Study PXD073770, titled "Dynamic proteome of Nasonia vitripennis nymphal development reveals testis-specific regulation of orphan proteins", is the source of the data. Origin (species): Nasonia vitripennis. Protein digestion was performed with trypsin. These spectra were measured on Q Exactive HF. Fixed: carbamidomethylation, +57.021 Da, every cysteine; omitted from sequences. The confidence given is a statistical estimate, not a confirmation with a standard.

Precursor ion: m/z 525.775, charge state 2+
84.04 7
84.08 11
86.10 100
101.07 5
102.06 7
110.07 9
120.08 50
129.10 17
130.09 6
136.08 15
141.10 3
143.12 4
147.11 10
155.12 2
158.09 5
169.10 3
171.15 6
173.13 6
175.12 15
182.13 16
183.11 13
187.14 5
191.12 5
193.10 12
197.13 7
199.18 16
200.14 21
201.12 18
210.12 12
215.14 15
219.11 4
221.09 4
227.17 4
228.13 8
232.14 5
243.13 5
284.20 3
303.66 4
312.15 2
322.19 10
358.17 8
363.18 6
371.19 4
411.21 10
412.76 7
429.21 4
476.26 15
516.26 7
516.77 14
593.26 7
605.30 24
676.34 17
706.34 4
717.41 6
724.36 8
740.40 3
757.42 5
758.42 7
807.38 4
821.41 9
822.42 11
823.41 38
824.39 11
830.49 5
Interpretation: QVFAELMGR 99%
Chemical formula: C46H75N13O13S | Calculated monoisotopic mass: 1049.5328 Da | Explained intensity: 55% | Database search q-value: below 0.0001 | Precursor neutral mass: 1049.535 Da | Residues the ladder does not order: Q1-V2
Fragment assignments:
- 84.04: immonium E-H2O
- 86.10: immonium L/I
- 101.07: a1
- 102.06: immonium E
- 120.08: immonium F
- 158.09: y1-NH3
- 175.12: y1
- 191.12: FA-CO internal
- 200.14: a2
- 210.12: b2-H2O
- 215.14: EL-CO internal
- 219.11: FA internal
- 228.13: b2
- 232.14: y2
- 243.13: EL internal
- 358.17: b3-NH3
- 363.18: y3
- 429.21: b4-NH3
- 476.26: y4
- 516.77: precursor-H2O++
- 605.30: y5
- 676.34: y6
- 823.41: y7